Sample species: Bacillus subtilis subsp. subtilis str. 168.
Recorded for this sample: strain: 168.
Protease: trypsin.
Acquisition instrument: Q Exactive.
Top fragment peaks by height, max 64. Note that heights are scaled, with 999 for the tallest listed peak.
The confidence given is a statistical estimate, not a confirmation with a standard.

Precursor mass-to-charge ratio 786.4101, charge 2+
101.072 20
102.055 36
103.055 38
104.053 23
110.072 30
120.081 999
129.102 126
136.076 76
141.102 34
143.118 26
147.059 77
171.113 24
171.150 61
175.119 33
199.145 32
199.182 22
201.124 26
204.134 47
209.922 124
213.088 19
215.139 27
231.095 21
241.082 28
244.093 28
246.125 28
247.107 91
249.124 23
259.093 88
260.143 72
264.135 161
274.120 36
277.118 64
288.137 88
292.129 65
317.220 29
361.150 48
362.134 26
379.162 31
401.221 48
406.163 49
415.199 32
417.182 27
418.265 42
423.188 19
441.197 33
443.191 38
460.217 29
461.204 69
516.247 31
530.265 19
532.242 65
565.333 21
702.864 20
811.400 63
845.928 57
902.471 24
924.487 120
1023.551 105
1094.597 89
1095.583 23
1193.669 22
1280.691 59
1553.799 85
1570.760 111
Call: QYSVAVLDMFTLGK
Probability: 99%
Modified residues: none | Formula: C72H114N16O21S | Error: -0.6 ppm | Backbone bonds with an ion: 10 of 13 | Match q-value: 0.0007 | Organism: Bacillus subtilis
Peak assignments:
y2	204.134
y3	317.220
y4	418.265
y5	565.333
y7	811.400
y8	924.487
y9	1023.551
y10	1094.597
y11	1193.669
y12	1280.691
b2	292.129
b3	379.162
y1-H2O	129.102
b2-H2O	274.120
b3-H2O	361.150
b3-NH3	362.134
b4-H2O	460.217
b4-NH3	461.204
b5-NH3	532.242
a1	101.072
a2	264.135
VA-CO internal	143.118
VA internal	171.113
TL internal	215.139
FT internal	249.124
imm M	104.053
imm F	120.081
imm Y	136.076